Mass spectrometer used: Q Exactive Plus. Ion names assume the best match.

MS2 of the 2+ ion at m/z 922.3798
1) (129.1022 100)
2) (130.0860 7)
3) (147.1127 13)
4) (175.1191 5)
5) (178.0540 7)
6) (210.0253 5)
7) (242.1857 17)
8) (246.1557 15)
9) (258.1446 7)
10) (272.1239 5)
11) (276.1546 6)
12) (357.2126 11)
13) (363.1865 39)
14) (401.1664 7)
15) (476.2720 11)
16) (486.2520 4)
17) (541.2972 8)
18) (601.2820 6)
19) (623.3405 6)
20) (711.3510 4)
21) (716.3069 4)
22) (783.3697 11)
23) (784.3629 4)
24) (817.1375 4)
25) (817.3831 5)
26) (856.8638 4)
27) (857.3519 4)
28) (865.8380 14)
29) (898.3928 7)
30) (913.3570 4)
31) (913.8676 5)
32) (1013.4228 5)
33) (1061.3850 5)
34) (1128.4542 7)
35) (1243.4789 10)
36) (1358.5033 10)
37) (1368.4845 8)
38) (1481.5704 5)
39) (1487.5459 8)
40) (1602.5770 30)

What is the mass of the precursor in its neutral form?
1842.745 Da, which is the difference m/z − 1.00728 multiplied by 2.

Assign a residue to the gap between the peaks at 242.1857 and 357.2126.
They sit 115.0269 apart, and that matches aspartate (D) (residue mass 115.0269).

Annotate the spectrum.
y1 +K (147.1127), y2 +E (276.1546), y3 +S (363.1865), y4 +I (476.2720), y5 +F (623.3405), y6 +C[+57.0215] (783.3697), y7 +D (898.3928), y8 +D (1013.4228), y9 +D (1128.4542), y10 +D (1243.4789), y11 +D (1358.5033), y12 +E (1487.5459), y13 +D (1602.5770), y14++ +K (865.8380), b2 +LK (242.1857), b3 +D (357.2126), b4 +E (486.2520), b5 +D (601.2820), b6 +D (716.3069), b9 +DDD (1061.3850), b11 +C[+57.0215]F (1368.4845), b12 +I (1481.5704), y1-H2O (129.1022), y1-NH3 (130.0860), y2-H2O (258.1446), precursor-NH3++ (913.8676), y6 M+1 (784.3629)

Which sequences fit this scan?
LKDEDDDDDC[+57.0215]FISEK
Confidence in the match: 99%
Other contenders: none found

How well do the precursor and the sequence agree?
Computed m/z 922.3806, giving -0.8 ppm error.